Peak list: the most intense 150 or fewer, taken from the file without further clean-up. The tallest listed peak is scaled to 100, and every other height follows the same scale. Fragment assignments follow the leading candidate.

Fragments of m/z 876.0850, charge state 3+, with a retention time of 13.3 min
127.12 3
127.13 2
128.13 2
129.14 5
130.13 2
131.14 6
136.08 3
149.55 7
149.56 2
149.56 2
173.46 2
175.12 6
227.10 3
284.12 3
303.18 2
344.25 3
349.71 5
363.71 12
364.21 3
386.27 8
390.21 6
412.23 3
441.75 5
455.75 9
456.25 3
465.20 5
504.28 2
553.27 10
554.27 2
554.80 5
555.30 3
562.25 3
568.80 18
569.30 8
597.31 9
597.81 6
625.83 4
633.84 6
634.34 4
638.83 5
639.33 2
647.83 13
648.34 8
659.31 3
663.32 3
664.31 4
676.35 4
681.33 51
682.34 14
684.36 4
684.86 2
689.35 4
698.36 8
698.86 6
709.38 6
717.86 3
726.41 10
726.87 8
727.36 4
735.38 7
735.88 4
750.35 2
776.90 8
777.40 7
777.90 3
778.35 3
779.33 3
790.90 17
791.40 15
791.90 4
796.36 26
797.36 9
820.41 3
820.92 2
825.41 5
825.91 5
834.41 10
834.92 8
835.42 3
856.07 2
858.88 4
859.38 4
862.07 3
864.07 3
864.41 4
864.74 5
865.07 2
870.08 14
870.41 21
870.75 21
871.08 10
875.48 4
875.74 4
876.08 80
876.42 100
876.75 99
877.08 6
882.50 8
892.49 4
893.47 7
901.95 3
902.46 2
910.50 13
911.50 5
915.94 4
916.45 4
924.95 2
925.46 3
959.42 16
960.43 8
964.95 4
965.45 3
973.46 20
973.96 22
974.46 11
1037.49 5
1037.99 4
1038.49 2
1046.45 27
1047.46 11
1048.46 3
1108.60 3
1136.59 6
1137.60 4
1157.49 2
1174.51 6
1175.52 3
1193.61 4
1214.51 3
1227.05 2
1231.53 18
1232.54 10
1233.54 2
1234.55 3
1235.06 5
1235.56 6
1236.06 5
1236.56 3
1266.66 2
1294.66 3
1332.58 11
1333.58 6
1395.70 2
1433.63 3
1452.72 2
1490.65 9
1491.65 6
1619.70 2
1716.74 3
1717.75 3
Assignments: 127.12 -> reporter ion; 127.13 -> reporter ion; 128.13 -> reporter ion; 129.14 -> reporter ion; 130.13 -> reporter ion; 131.14 -> reporter ion; 136.08 -> imm(Y); 175.12 -> y1; 227.10 -> int EP; 284.12 -> int GEP; 303.18 -> y2; 363.71 -> b5²⁺; 364.21 -> b5²⁺ iso1; 386.27 -> b1; 390.21 -> y3; 412.23 -> b6²⁺; 455.75 -> b7²⁺; 456.25 -> b7²⁺ iso1; 504.28 -> b8²⁺; 553.27 -> y4; 554.27 -> y4 iso1; 568.80 -> b9²⁺; 569.30 -> b9²⁺ iso1; 597.31 -> b10²⁺; 597.81 -> b10²⁺ iso1; 638.83 -> b11-H2O²⁺; 639.33 -> b11-H2O²⁺ iso1; 647.83 -> b11²⁺; 648.34 -> b11²⁺ iso1; 663.32 -> y5-H2O; 664.31 -> y5-NH3; 681.33 -> y5; 682.34 -> y5 iso1; 689.35 -> b12-H2O²⁺; 698.36 -> b12²⁺; 698.86 -> b12²⁺ iso1; 709.38 -> b5-NH3; 717.86 -> b13-H2O²⁺; 726.41 -> b5; 726.87 -> b13²⁺; 778.35 -> y6-H2O; 779.33 -> y6-NH3; 790.90 -> b14²⁺; 791.40 -> b14²⁺ iso1; 791.90 -> b14²⁺ iso2; 796.36 -> y6; 797.36 -> y6 iso1; 825.41 -> b15-H2O²⁺; 825.91 -> b15-H2O²⁺ iso1; 834.41 -> b15²⁺; 834.92 -> b15²⁺ iso1; 835.42 -> b15²⁺ iso2; 858.88 -> y15²⁺; 859.38 -> y15²⁺ iso1; 870.08 -> precursor-H2O³⁺; 870.41 -> precursor-H2O³⁺ iso1; 870.75 -> precursor-H2O³⁺ iso2; 871.08 -> precursor-H2O³⁺ iso3; 876.08 -> precursor³⁺; 876.42 -> precursor³⁺ iso1; 876.75 -> precursor³⁺ iso2; 877.08 -> precursor³⁺ iso3; 882.50 -> a7; 892.49 -> b7-H2O; 893.47 -> b7-NH3; 910.50 -> b7; 911.50 -> b7 iso1; 915.94 -> b16²⁺; 916.45 -> b16²⁺ iso1; 959.42 -> y7; 960.43 -> y7 iso1; 964.95 -> b17-NH3²⁺; 965.45 -> b17-NH3²⁺ iso1; 973.46 -> b17²⁺; 973.96 -> b17²⁺ iso1; 974.46 -> b17²⁺ iso2; 1037.49 -> b18²⁺; 1037.99 -> b18²⁺ iso1; 1038.49 -> b18²⁺ iso2; 1046.45 -> y8; 1047.46 -> y8 iso1; 1048.46 -> y8 iso2; 1108.60 -> a9; 1136.59 -> b9; 1137.60 -> b9 iso1; 1157.49 -> y9-NH3; 1174.51 -> y9; 1175.52 -> y9 iso1; 1193.61 -> b10; 1214.51 -> y10-NH3; 1231.53 -> y10; 1232.54 -> y10 iso1; 1233.54 -> y10 iso2; 1234.55 -> y10 iso3; 1266.66 -> a11; 1294.66 -> b11; 1332.58 -> y11; 1333.58 -> y11 iso1; 1395.70 -> b12; 1433.63 -> y12; 1452.72 -> b13; 1490.65 -> y13; 1491.65 -> y13 iso1; 1619.70 -> y14; 1716.74 -> y15; 1717.75 -> y15 iso1
Proposed peptides:
1. (+229.16)-RPGGEPSPEGTTGQSYN(+0.98)QYSQR (very strong)
Theoretical neutral mass: 2625.2258 Da
Share of listed intensity explained: 86%
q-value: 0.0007
From protein: Fibronectin (FN1, P02751)
Protein positions: 2426-2447
Stretches of unproven order: P2-E5

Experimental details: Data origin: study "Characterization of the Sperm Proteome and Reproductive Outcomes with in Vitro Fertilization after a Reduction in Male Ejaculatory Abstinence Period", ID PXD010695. Organism(s): Homo sapiens. Sample conditions: material: sperm from semen; clinical group: normal. enzyme=trypsin. Setup: Orbitrap Fusion, HCD.